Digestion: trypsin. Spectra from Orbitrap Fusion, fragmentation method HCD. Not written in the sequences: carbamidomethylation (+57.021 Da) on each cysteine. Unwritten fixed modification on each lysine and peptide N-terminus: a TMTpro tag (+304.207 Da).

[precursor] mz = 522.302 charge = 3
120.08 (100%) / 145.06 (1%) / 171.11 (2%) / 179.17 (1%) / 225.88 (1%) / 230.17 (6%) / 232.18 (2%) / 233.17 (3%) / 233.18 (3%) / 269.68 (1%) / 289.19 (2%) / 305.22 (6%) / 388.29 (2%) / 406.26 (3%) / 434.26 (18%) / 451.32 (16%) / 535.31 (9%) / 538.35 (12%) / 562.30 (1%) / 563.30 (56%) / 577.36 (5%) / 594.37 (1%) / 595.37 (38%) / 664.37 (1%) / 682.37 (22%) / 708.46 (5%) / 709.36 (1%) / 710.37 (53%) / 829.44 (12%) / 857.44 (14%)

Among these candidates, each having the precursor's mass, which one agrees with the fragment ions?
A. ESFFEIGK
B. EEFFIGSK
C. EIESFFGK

Which one? B, EEFFIGSK. b and y ions matched: 2 for A, 9 for B and 2 for C.

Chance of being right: 0.99
Peaks accounted for:
- 120.08: imm(F)
- 145.06: GS internal
- 171.11: IG internal
- 269.68: y2 2+
- 289.19: y3-H2O 2+
- 305.22: intact tag
- 406.26: a1
- 434.26: b1
- 451.32: y1
- 535.31: a2
- 538.35: y2
- 563.30: b2
- 577.36: y3-H2O
- 595.37: y3
- 682.37: a3
- 708.46: y4
- 710.37: b3
- 829.44: a4
- 857.44: b4